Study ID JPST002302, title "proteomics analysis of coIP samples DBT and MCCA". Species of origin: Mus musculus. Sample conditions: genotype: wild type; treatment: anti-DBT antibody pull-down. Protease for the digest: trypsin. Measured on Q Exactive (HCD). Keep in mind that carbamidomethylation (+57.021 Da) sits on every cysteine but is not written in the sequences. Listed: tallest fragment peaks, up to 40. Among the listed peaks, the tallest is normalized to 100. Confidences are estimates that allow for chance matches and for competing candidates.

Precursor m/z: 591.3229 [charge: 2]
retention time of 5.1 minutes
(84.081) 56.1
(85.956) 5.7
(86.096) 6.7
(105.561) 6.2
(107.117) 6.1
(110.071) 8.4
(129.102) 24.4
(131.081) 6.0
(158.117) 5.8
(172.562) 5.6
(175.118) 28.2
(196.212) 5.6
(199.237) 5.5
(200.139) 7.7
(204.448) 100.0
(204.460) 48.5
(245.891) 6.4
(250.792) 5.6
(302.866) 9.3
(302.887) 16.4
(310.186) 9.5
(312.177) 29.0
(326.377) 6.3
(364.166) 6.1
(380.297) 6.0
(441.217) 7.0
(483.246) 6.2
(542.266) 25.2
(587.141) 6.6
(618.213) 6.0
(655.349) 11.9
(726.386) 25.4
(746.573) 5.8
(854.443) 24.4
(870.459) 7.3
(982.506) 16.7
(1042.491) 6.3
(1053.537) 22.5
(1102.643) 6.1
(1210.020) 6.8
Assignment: KAQQAITEHR [0.99]
PTMs: none | Mass error: -0.0 ppm | Intensity explained: 48% | Bonds covered: 9 of 9 | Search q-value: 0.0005 | Organism: Mus musculus | Order not fixed by the main ion series: none
Interpreted peaks:
  84.081 imm. K-NH3
  86.096 imm. L/I
  110.071 imm. H
  175.118 y1+
  200.139 b2+
  310.186 b3-H2O+
  312.177 y2+
  441.217 y3+
  483.246 y8-NH3++
  542.266 y4+
  655.349 y5+
  726.386 y6+
  854.443 y7+
  870.459 b8+
  982.506 y8+
  1053.537 y9+